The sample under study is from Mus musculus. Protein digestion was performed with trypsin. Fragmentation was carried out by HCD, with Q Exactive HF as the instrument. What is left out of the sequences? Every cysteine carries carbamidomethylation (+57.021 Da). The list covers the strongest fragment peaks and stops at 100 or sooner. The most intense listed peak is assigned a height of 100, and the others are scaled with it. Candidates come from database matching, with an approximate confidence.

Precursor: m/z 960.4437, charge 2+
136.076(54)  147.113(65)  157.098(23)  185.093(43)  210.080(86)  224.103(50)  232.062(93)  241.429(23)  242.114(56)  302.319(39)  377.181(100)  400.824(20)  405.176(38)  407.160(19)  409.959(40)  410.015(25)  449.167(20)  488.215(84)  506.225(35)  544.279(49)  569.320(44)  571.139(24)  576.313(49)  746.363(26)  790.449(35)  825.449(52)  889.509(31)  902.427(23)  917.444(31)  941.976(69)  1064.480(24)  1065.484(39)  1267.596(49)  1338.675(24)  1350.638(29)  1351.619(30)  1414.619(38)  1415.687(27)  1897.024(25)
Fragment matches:
m/z 136.08: Imm-Y
m/z 147.11: y1
m/z 157.10: a2
m/z 185.09: b2
m/z 224.10: b3-H2O
m/z 242.11: b3
m/z 377.18: a4
m/z 405.18: b4
m/z 488.22: b5-H2O
m/z 506.23: b5
m/z 569.32: y4
m/z 902.43: y6
m/z 1267.60: y9
Suggested sequence: [Delta:H(2)C(2)]-ASGYTFTTYWM[Oxidation]HWVK
Confidence: very likely
Not ruled out: [Delta:H(2)C(2)]-ASGYTFTTYW[Oxidation]MHWVK - long shot
Positional isomers that this scan does not fully resolve.
Modifications: an acetaldehyde adduct on the N-terminus and oxidation on M11; Mass error: +0.8 ppm; Explained intensity: 41%; Bond coverage: 8 of 14; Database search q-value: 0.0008; Precursor neutral mass: 1918.873 Da